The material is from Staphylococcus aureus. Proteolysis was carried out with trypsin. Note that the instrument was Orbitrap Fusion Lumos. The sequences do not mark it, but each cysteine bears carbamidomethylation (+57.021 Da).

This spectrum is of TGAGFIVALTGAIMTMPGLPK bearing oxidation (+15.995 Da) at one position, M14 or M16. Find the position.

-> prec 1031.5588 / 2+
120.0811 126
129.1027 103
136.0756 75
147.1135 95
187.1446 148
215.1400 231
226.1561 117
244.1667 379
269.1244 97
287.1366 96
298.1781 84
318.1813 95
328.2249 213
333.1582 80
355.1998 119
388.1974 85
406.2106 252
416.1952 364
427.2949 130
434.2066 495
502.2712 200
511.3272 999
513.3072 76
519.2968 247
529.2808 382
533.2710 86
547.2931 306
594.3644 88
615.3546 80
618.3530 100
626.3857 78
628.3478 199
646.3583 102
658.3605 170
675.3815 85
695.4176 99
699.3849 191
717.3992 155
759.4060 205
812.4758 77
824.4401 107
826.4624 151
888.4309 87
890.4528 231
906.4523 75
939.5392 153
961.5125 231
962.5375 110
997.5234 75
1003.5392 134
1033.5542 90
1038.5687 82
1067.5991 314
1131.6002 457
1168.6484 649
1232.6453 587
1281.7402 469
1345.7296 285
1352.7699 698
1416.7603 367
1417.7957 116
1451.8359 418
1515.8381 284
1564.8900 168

Site assignment: M16 (TGAGFIVALTGAIMTM[Oxidation]PGLPK). The observation of y6 at 658.3605 and y7 at 759.4060 is consistent with M16 and inconsistent with M14.

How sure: 0.99
Fragment ions:
m/z 147.11: y1
m/z 244.17: y2
m/z 511.33: y5
m/z 658.36: y6
m/z 759.41: y7
m/z 890.45: y8
m/z 1003.54: y9
m/z 1131.60: y11
m/z 1232.65: y12
m/z 1345.73: y13
m/z 1416.76: y14
m/z 1515.84: y15
m/z 287.14: b4
m/z 434.21: b5
m/z 547.29: b6
m/z 646.36: b7
m/z 717.40: b8
m/z 129.10: y1-H2O
m/z 226.16: y2-H2O
m/z 594.36: y6-CH4SO
m/z 695.42: y7-CH4SO
m/z 939.54: y9-CH4SO
m/z 1067.60: y11-CH4SO
m/z 1168.65: y12-CH4SO
m/z 1352.77: y14-CH4SO
m/z 1451.84: y15-CH4SO
m/z 269.12: b4-H2O
m/z 416.20: b5-H2O
m/z 529.28: b6-H2O
m/z 628.35: b7-H2O
m/z 699.38: b8-H2O
m/z 812.48: b9-H2O
m/z 406.21: a5
m/z 519.30: a6
m/z 187.14: internal LT-CO
m/z 215.14: internal LT
m/z 318.18: internal GFI
m/z 333.16: internal GAGF
m/z 120.08: imm(F)